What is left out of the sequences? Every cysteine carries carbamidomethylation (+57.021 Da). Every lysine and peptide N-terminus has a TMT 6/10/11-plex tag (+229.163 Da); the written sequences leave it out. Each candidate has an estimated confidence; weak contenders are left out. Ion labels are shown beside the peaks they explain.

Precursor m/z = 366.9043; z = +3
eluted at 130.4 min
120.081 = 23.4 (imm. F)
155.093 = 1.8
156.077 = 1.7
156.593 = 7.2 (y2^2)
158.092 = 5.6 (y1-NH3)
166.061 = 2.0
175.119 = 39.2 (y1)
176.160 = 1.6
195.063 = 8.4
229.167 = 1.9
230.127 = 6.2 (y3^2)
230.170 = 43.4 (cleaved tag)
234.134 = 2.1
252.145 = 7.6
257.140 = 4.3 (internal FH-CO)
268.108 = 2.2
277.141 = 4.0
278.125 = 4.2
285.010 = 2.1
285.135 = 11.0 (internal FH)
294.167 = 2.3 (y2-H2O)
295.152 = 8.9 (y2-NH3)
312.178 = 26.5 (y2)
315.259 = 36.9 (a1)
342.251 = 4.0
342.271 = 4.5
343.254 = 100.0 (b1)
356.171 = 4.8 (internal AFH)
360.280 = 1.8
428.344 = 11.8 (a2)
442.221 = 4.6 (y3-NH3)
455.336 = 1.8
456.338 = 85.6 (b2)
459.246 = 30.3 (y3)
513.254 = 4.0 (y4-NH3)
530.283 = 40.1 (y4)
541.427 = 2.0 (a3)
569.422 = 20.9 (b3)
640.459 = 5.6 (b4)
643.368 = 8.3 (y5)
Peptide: IILAFHR
Assignment confidence: 0.99
Modifications: only the fixed ones; Calculated monoisotopic mass: 1097.6912 Da; Mass error: -0.2 ppm; Intensity explained: 91%; Backbone bonds with an ion: 6 of 6; Species: Homo sapiens; Neutral mass: 1097.691 Da; Order not shown by the fragments: none

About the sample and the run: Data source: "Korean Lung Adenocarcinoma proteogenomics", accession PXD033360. The analysed material came from Homo sapiens. Peptides were generated by digestion with trypsin. Acquired on Q Exactive with HCD.